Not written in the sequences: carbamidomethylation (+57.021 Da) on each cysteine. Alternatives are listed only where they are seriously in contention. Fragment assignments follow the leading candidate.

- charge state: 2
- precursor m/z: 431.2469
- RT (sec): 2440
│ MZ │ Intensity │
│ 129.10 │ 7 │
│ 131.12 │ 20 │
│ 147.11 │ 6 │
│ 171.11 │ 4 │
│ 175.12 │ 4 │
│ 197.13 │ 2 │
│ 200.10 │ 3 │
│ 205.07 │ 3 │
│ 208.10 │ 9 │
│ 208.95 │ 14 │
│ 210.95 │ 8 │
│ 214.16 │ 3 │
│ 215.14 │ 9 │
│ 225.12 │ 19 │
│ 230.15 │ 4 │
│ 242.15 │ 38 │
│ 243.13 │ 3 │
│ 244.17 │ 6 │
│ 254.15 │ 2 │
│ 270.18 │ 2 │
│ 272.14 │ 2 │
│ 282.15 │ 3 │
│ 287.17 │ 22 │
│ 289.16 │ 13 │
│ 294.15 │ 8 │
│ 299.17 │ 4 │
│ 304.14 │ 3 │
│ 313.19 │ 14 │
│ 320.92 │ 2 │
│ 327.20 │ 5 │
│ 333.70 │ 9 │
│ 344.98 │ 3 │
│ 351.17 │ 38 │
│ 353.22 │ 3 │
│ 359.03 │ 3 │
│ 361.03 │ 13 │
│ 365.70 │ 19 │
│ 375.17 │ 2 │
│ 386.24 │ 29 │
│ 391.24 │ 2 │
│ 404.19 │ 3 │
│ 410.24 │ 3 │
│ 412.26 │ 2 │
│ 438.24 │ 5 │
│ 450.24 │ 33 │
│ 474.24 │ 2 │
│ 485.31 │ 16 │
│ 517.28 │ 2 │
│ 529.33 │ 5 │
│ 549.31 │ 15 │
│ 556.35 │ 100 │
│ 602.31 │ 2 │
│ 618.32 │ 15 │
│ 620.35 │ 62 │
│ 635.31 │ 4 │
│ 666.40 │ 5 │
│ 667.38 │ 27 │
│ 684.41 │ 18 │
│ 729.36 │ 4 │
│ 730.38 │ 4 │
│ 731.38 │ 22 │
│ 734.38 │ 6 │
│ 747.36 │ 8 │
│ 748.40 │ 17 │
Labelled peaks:
- y1 +K, 147.11
- y2 +M[+15.9949], 294.15
- y3 +G, 351.17
- y4 +V, 450.24
- y5 +V, 549.31
- y6 +A, 620.35
- b2 +IQ, 242.15
- b3 +A, 313.19
- b4 +V, 412.26
- y1-H2O, 129.10
- y2-CH4SO, 230.15
- y3-CH4SO, 287.17
- y4-CH4SO, 386.24
- y5-CH4SO, 485.31
- y6-CH4SO, 556.35
- y7-CH4SO, 684.41
- y7-NH3, 731.38
- b2-NH3, 225.12
- a2, 214.16
- int(AVV), 270.18
- int(QAV), 299.17
- int(VGM[+15.9949]), 304.14
- int(AVVG), 327.20
Interpretation: IQAVVGM[+15.9949]K 0.99
Formula: C37H68N10O11S
Calculated monoisotopic mass: 860.4790 Da
Matched intensity: 64%
From protein: Vitellogenin-1 (vit-1, P55155)
Location: 912-919
Protein's organism: Caenorhabditis elegans
Measured neutral mass: 860.479 Da
Residues the ladder does not order: I1-Q2

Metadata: Source organism: Caenorhabditis elegans. Sample conditions: material: whole body; genotype: wild type; treatment: Pseudomonas lurida MYb11; time: 12 h post L4 (young adult); medium: peptone-free medium plates. Proteins were digested with trypsin. The peptide ions were fragmented by HCD; the mass spectrometer was Orbitrap Fusion Lumos.